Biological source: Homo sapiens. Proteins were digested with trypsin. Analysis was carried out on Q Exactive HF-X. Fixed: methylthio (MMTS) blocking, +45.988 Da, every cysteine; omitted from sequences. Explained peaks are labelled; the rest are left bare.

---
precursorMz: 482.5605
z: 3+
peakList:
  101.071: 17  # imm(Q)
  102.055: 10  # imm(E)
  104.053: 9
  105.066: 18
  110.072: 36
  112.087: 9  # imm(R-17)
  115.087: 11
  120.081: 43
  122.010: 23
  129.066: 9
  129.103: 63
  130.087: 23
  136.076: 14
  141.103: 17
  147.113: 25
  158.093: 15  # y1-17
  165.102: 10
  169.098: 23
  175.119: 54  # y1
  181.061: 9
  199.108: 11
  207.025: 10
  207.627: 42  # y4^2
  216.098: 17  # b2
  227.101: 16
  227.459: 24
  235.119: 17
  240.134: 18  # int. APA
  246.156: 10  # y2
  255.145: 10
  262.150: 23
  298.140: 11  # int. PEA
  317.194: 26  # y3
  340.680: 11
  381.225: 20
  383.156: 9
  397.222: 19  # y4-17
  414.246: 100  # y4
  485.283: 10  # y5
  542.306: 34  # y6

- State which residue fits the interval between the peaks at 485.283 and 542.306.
  For a gap of 57.023, the match is glycine (G), with residue mass 57.021.

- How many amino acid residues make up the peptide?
  Number of residues: 15.

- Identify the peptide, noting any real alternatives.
  SQKPEAGGCGAPAAR (very high)

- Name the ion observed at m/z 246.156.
  The ion at m/z 246.156 is y2, corresponding to the last 2 residues (AR), charge 1+.

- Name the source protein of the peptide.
  TBC1 domain family member 4 (TBC1D4, O60343), residues 66 to 80.

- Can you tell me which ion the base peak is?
  The peak at m/z 414.246 is y4: the last 4 residues (PAAR), charge 1+.